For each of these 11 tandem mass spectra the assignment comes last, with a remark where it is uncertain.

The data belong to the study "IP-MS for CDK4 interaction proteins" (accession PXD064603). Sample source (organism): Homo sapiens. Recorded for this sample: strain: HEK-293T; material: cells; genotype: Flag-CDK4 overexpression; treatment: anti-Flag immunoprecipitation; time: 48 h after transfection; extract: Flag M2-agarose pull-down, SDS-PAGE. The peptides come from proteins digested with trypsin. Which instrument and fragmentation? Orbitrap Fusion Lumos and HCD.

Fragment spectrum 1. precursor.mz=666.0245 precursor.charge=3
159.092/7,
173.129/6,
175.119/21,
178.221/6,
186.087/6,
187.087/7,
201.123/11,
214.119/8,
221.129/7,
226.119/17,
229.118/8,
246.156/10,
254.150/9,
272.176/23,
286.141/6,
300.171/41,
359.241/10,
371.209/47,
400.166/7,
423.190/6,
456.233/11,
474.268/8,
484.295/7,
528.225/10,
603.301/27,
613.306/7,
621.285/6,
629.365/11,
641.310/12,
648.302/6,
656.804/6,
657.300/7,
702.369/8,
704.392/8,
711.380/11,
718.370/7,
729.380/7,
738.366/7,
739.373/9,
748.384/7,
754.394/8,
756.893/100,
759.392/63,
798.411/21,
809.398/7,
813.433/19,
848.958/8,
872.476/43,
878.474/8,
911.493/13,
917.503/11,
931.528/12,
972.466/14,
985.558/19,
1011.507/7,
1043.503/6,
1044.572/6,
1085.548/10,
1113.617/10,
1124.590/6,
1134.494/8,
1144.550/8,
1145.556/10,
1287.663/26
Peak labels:
  175.119 y1
  456.233 y4
  603.301 y5
  702.369 y6
  759.392 y7
  872.476 y8
  985.558 y9
  1113.617 y10
  1287.663 y11
  756.893 y13^2
  813.433 y14^2
  848.958 y15^2
  300.171 b2
  371.209 b3
  484.295 b4
  1011.507 b8
  1124.590 b9
  748.384 y13-NH3^2
  272.176 a2
  226.119 int PQ
  400.166 int PQC(+71.04)
  528.225 int PQC(+71.04)Q
  641.310 int PQC(+71.04)QL
  754.394 int PQC(+71.04)QLL
  159.092 W immonium
What it could be:
  LWALPQC(+71.04)QLLGVFSGHR | 90%
Calculated mass: 1995.0513 Da
Bond coverage: 12 of 16
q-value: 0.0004
Taxon: Homo sapiens

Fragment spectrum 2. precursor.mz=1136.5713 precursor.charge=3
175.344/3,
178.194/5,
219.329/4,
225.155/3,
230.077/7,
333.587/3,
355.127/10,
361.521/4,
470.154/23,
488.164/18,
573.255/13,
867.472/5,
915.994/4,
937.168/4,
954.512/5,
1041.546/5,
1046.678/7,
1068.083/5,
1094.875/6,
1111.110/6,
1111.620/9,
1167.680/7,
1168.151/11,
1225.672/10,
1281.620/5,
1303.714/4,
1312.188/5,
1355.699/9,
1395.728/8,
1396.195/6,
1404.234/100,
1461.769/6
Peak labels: nothing assigned
What it could be: unknown

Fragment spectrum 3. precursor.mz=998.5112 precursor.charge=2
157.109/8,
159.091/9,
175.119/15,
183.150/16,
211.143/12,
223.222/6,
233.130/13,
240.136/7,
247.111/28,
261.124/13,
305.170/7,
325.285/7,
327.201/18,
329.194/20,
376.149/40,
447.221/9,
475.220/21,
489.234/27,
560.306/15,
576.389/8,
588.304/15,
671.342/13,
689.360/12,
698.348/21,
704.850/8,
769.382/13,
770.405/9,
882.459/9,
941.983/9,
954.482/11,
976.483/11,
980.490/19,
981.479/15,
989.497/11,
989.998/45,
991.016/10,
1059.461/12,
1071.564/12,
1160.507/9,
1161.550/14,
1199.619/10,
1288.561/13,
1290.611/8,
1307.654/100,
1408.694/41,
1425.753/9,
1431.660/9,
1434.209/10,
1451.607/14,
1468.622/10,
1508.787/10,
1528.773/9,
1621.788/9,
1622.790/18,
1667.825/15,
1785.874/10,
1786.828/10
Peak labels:
  698.348 y5
  769.382 y6
  882.459 y7
  1307.654 y11
  1408.694 y12
  704.850 y12^2
  1622.790 y14
  1785.874 y15
  211.143 b2
  489.234 b4
  588.304 b5
  689.360 b6
  1621.788 b14
  1290.611 y11-NH3
  671.342 b6-H2O
  183.150 a2
  560.306 a5
  989.497 parent-H2O^2
  989.998 parent-NH3^2
  233.130 int PY-CO
  261.124 int PY
  376.149 int PYD
  475.220 int PYDV
What it could be:
  LPYDVTPEQALAH(+57.02)EEVK | 40%
  LPYDVTPEQALAHE(+57.02)EVK | 25%
  LPYDVTPEQALAHEE(+57.02)VK | 10%
Localization is not certain.

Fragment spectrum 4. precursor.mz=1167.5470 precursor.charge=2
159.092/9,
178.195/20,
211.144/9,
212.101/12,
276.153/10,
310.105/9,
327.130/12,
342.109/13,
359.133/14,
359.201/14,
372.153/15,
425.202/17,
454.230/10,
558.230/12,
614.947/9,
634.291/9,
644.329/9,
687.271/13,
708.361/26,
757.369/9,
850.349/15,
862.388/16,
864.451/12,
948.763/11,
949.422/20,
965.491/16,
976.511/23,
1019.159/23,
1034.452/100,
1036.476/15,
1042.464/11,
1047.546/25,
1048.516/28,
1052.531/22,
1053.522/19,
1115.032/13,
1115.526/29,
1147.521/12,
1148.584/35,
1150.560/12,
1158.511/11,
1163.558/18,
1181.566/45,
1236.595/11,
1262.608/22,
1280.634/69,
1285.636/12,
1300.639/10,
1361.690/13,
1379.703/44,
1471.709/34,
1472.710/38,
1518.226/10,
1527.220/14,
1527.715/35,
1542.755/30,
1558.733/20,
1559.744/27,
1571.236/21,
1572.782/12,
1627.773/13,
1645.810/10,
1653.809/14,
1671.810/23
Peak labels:
  276.153 y2
  1034.452 y10
  1147.521 y11
  1471.709 y14
  1558.733 y15
  1671.810 y16
  862.388 b9
  1653.809 y16-H2O
  1115.032 y22-NH3^2
  1158.511 parent-NH3^2
  1115.526 y22-NH3^2 iso1
  1472.710 y14 iso1
  1559.744 y15 iso1
What it could be:
  SSDTPSSLSPLNLPGAGSEMEEK as its M+1 isotope | 75%

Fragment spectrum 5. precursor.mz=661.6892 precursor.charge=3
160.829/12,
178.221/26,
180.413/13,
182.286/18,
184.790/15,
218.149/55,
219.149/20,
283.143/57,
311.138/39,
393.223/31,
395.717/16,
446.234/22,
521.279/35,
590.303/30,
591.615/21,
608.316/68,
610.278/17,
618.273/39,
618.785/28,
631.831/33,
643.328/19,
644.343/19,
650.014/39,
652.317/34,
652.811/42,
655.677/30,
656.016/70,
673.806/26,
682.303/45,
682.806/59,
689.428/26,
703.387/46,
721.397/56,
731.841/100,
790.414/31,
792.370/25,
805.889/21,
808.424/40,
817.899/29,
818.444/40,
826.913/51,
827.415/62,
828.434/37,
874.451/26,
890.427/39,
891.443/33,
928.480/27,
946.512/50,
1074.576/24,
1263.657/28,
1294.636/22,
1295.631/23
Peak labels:
  218.149 y2
  946.512 y8
  1074.576 y9
  631.831 y11^2
  393.223 b3
  521.279 b4
  608.316 b5
  721.397 b6
  808.424 b7
  1294.636 b11
  826.913 b14^2
  590.303 b5-H2O
  703.387 b6-H2O
  790.414 b7-H2O
  395.717 b7-H2O^2
  446.234 b8-H2O^2
  874.451 b15-H2O^2
  655.677 parent-H2O^3
  656.016 parent-NH3^3
  827.415 b14^2 iso1
  1295.631 b11 iso1
What it could be:
  (+57.02)-HVVQSISTQQEKETIAK | 45%
  H(+57.02)VVQSISTQQEKETIAK | 25%
Localization is not certain.

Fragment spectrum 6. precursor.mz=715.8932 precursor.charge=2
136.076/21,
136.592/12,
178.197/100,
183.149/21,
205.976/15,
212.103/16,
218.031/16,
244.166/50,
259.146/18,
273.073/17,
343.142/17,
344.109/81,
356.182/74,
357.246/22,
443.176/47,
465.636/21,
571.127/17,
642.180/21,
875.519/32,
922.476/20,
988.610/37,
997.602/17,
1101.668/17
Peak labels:
  244.166 y2
  357.246 y3
  875.519 y7
  988.610 y8
  273.073 b2
  344.109 b3
  443.176 b4
  136.076 Y immonium
What it could be:
  (+27.99)-EDAVLYLLEIPK | 90%
Calculated mass: 1429.7704 Da
Bond coverage: 6 of 11
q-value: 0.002
Taxon: Homo sapiens

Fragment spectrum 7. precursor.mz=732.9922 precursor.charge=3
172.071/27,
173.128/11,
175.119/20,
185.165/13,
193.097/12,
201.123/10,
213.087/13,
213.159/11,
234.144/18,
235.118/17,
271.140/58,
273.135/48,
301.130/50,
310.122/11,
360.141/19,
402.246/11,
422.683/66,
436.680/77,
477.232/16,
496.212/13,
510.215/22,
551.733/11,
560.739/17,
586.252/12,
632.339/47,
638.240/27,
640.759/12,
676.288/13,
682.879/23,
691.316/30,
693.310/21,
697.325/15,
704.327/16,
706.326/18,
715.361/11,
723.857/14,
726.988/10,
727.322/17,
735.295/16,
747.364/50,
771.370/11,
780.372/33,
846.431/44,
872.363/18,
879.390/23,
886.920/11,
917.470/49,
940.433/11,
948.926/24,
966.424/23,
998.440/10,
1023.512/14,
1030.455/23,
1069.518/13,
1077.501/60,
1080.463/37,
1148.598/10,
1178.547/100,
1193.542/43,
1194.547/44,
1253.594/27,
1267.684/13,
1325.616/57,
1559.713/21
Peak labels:
  175.119 y1
  402.246 y3
  632.339 y5
  747.364 y6
  846.431 y7
  917.470 y8
  1077.501 y9
  1178.547 y10
  1325.616 y11
  1559.713 y13
  780.372 y13^2
  948.926 y15^2
  1030.455 y16^2
  301.130 b2
  638.240 b4
  735.295 b5
  872.363 b6
  436.680 b6^2
  510.215 b7^2
  560.739 b8^2
  640.759 b9^2
  771.370 y13-H2O^2
  551.733 b8-H2O^2
  273.135 a2
  726.988 parent-H2O^3
  727.322 parent-NH3^3
  235.118 int PH
What it could be:
  HYC(+71.04)YPHFTC(+57.02)AVDTENIR | 75%

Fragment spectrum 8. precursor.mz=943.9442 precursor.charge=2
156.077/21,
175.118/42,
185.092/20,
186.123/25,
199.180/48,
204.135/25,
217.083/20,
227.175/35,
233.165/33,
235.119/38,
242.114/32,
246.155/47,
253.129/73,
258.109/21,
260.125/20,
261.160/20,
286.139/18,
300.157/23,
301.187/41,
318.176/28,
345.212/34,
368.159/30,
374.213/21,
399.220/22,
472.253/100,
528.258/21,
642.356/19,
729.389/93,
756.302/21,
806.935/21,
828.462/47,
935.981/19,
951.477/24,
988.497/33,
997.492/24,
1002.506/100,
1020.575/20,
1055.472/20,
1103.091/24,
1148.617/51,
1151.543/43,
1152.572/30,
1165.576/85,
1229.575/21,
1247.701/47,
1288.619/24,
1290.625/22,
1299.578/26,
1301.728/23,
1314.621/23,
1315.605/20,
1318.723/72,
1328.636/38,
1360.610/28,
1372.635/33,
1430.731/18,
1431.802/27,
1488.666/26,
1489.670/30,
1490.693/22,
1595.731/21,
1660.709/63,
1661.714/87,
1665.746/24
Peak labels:
  175.118 y1
  246.155 y2
  472.253 y4
  642.356 y6
  729.389 y7
  828.462 y8
  1002.506 y9
  1165.576 y10
  1328.636 y11
  1488.666 y12
  1660.709 y14
  227.175 b2
  399.220 b4
  199.180 a2
  286.139 int LGD
  1489.670 y12 iso1
  1661.714 y14 iso1
What it could be:
  ILGDC(+57.02)YYC(+71.04)VSGLPEAR | 90%
Calculated mass: 1885.8703 Da
Bond coverage: 11 of 15
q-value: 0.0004

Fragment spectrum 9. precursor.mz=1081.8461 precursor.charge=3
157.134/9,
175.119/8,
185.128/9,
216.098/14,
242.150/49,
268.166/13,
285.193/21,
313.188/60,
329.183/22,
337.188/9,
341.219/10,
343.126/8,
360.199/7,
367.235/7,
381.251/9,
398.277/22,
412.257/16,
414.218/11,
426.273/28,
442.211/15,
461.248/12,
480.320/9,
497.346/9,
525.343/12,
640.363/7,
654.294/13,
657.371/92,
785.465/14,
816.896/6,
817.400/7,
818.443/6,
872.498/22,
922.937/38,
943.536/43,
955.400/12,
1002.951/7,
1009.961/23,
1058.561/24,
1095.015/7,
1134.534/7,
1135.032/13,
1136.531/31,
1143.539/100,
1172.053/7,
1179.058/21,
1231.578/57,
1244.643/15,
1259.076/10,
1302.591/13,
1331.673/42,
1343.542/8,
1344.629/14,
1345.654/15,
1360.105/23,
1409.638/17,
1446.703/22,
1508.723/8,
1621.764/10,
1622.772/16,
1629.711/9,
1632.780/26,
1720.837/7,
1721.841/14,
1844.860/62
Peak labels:
  175.119 y1
  360.199 y3
  461.248 y4
  657.371 y6
  785.465 y7
  872.498 y8
  943.536 y9
  1058.561 y10
  1244.643 y11
  1331.673 y12
  1446.703 y13
  1632.780 y14
  816.896 y14^2
  1844.860 y16
  922.937 y16^2
  1009.961 y17^2
  1095.015 y19^2
  1143.539 y20^2
  1179.058 y21^2
  1259.076 y22^2
  1302.591 y23^2
  1360.105 y24^2
  1409.638 y25^2
  185.128 b2
  242.150 b3
  313.188 b4
  426.273 b5
  525.343 b6
  640.363 b7
  1134.534 y20-H2O^2
  1135.032 y20-NH3^2
  157.134 a2
  285.193 a4
  398.277 a5
  497.346 a6
  216.098 int TN
  268.166 int PGL
  341.219 int GALV
  412.257 int SKPV
  442.211 int PGLC(+71.04)
  654.294 int PGLC(+71.04)PD
  817.400 y14^2 iso1
What it could be:
  ALGALVDSC(+57.02)APGLC(+71.04)PDWDSWDASKPVTNAR | 90%
Calculated mass: 3242.5125 Da
Bond coverage: 24 of 29
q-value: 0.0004
Taxon: Homo sapiens

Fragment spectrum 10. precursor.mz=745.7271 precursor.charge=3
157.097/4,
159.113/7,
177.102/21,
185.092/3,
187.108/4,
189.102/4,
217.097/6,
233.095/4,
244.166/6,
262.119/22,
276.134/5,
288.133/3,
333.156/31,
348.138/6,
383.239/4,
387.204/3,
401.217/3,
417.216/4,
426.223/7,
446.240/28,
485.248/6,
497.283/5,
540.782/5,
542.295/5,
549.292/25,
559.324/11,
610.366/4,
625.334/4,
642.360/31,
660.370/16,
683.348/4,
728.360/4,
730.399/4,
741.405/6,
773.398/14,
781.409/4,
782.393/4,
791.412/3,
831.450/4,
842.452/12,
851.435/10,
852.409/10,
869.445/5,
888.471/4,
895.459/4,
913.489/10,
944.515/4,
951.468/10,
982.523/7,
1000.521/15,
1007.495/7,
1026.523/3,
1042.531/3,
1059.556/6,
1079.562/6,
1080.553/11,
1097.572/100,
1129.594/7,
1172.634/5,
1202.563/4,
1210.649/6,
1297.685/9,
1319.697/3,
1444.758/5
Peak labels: nothing assigned
What it could be: no reliable match

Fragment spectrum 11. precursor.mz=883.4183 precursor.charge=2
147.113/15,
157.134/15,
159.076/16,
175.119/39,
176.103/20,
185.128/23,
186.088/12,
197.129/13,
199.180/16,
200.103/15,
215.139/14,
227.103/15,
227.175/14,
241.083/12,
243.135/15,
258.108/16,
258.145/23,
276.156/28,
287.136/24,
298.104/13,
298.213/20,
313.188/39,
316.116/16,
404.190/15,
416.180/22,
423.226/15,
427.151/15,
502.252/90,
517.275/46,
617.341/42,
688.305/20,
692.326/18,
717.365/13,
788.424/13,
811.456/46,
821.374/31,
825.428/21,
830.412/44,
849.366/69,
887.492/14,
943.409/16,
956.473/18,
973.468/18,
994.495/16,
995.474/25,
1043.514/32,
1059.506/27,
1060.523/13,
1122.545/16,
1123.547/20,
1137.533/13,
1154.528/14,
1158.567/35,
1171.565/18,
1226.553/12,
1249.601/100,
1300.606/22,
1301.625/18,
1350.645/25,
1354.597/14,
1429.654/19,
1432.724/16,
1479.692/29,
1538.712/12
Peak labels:
  175.119 y1
  1249.601 y11
  1350.645 y12
  1479.692 y13
  159.076 b1
  287.136 b2
  416.180 b3
  717.365 y6-H2O
What it could be:
  (+57.02)-TQETPSAQMEGFLNR | 40%